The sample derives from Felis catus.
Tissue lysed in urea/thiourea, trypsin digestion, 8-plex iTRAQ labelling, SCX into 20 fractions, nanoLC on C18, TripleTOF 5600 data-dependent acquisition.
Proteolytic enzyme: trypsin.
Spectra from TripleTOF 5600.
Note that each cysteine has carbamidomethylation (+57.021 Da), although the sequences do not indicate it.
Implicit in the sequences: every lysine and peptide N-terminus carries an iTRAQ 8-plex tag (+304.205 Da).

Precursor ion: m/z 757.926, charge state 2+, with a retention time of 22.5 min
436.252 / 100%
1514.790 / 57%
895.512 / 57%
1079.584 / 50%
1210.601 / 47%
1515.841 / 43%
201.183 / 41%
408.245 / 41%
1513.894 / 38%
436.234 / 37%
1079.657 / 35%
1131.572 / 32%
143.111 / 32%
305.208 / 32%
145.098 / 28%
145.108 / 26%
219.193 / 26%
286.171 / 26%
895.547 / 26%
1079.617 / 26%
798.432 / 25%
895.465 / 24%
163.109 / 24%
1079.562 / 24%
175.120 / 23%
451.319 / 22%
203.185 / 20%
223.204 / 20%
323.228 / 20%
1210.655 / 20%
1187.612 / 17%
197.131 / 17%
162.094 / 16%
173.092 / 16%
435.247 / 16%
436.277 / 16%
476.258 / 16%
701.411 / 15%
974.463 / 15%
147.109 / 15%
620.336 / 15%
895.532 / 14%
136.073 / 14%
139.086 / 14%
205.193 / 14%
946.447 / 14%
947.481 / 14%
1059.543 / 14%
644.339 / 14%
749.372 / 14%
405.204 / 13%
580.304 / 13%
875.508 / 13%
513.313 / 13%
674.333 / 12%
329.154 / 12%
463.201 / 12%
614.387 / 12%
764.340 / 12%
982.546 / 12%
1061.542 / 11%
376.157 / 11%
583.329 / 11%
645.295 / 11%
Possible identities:
1. MPSPPSYK [0.98]
Mods: only the fixed ones
Chemical formula: C55[13C]14H111N15[15N]2O18S
Calculated monoisotopic mass: 1513.8424 Da
Cleavages seen: 6 of 7
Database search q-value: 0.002
From protein: Transketolase (TKT, A0ABI7YVR3)
Organism: Felis catus
Observed mass: 1513.837 Da
Peak identities:
y1: 451.319
y2: 614.387
y3: 701.411
y5: 895.512
y6: 982.546
y7: 1079.617
b1: 436.252
b3: 620.336
imm. Y: 136.073